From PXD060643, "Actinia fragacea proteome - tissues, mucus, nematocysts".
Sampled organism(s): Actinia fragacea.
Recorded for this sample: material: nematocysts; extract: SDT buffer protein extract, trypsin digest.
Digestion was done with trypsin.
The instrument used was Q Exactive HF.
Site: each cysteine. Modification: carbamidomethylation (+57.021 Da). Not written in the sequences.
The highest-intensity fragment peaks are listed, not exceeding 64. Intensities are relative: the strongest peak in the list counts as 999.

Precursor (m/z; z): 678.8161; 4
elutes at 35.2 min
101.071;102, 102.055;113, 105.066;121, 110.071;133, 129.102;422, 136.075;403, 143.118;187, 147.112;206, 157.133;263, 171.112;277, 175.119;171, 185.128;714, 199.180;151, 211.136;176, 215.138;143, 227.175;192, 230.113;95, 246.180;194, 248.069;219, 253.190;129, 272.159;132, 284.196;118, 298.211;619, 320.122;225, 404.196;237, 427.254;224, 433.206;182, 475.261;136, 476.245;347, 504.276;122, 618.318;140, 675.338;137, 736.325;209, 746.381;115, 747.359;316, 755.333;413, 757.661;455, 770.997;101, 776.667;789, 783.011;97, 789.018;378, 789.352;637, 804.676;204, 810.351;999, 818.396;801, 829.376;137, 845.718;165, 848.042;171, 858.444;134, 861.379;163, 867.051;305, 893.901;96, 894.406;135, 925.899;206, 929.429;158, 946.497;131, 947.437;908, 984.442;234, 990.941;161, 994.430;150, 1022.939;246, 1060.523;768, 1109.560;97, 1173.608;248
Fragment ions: 101.071: immonium Q, 102.055: immonium E, 110.071: immonium H, 143.118: a2, 171.112: b2, 175.119: y1, 272.159: internal-GIT, 284.196: b3, 475.261: y4, 675.338: y6, 757.661: y19^3, 776.667: y20^3, 810.351: y21^3, 829.376: y14-64^2, 848.042: y22^3, 861.379: y14^2, 867.051: y23^3, 893.901: y15-64^2, 894.406: y15-64^2 iso1, 925.899: y15^2, 990.941: y17-64^2, 994.430: y16^2, 1022.939: y17^2
Proposed peptide: LGITGPEGHEM(+15.99)CRPEEVEAEATQR
Reliability: confident
PTMs: oxidation on M11
Formula: C110H178N34O42S2
Precursor mass error: +2.7 ppm
Share of listed intensity explained: 32%
Bonds covered: 12 of 23
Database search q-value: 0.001
Source protein: dihydropyrimidinase (LOC116307765, A0A6P8JAU8)
Position in protein: 209-232
Measured neutral mass: 2711.235 Da
Stretches of unproven order: P6-E7, M11-E18, A19-E20, A21-Q23
Further peaks fit a co-eluting peptide: IAILEAENTQQK/2 at m/z 679.37, with 147.112: y1, 185.128: b2, 298.211: b3, 504.276: y4, 618.318: y5, 747.359: y6, 818.396: y7, 947.437: y8, 1060.523: y9, 1173.608: y10